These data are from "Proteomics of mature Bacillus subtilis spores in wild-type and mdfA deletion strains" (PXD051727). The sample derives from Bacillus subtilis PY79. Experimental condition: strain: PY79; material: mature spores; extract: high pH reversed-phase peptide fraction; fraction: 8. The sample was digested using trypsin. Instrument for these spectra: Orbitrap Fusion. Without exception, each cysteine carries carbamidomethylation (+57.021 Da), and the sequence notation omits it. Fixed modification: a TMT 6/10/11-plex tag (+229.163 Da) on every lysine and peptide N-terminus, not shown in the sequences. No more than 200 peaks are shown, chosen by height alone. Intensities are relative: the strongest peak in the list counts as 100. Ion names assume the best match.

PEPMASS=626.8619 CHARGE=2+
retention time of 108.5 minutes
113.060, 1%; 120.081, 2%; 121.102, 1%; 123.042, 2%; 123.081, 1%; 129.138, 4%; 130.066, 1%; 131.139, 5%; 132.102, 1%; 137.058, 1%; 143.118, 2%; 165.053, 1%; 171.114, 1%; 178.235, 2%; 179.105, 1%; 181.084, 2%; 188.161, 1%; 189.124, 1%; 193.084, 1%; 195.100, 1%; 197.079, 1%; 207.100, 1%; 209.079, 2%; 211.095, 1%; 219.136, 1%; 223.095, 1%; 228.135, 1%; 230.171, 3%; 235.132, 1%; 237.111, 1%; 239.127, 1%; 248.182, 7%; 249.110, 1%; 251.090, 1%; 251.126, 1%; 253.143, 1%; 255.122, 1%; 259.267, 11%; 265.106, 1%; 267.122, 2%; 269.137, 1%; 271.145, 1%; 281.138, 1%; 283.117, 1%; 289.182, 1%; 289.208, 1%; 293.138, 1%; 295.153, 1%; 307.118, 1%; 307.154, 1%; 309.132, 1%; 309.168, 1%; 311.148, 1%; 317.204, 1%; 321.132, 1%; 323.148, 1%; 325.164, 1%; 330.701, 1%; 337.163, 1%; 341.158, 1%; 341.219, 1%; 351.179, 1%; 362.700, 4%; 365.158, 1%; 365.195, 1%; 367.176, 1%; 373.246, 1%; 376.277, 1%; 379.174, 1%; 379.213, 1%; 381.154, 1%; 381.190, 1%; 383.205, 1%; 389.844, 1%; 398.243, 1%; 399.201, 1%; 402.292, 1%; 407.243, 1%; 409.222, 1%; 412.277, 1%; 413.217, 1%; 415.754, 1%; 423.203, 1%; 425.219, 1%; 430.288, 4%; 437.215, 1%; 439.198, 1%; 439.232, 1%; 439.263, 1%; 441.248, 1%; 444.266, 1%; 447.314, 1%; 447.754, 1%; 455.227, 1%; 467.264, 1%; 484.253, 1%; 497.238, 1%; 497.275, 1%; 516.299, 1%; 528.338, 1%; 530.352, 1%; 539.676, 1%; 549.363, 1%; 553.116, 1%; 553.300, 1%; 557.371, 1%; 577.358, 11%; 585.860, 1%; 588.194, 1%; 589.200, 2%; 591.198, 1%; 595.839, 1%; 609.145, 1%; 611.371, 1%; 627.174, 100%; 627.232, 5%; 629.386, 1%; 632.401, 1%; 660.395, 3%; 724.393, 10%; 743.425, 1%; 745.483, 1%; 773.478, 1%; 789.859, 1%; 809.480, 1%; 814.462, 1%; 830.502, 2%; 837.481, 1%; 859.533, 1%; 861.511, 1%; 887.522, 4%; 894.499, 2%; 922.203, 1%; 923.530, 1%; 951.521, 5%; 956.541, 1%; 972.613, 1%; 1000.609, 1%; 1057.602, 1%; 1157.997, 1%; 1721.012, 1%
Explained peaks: 132.102 [y1 +L], 189.124 [y2 +G], 317.204 [b1 +S], 430.288 [b2 +L], 577.358 [b3 +F], 724.393 [b4 +M[+15.9949]], 837.481 [b5 +I], 894.499 [b6 +G], 951.521 [b7 +G], 171.114 [y2-H2O], 341.219 [y4-H2O], 412.277 [b2-H2O], 660.395 [b4-CH4SO], 773.478 [b5-CH4SO], 830.502 [b6-CH4SO], 887.522 [b7-CH4SO], 1000.609 [b8-CH4SO], 289.208 [a1], 402.292 [a2], 549.363 [a3], 809.480 [a5], 923.530 [a7], 228.135 [internal IGG], 120.081 [F immonium], 230.171 [whole tag], 129.138 [reporter], 131.139 [reporter]
Putative peptide: SLFM[+15.9949]IGGLGL
How sure: 0.99
Modified residues: oxidation on M4; Elemental formula: C55[13C]4H98N11[15N]O15S; Monoisotopic mass: 1251.7100 Da; Precursor mass error: -0.6 ppm; Matched intensity: 25%; Bond coverage: 9 of 9; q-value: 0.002; Order taken from the database: none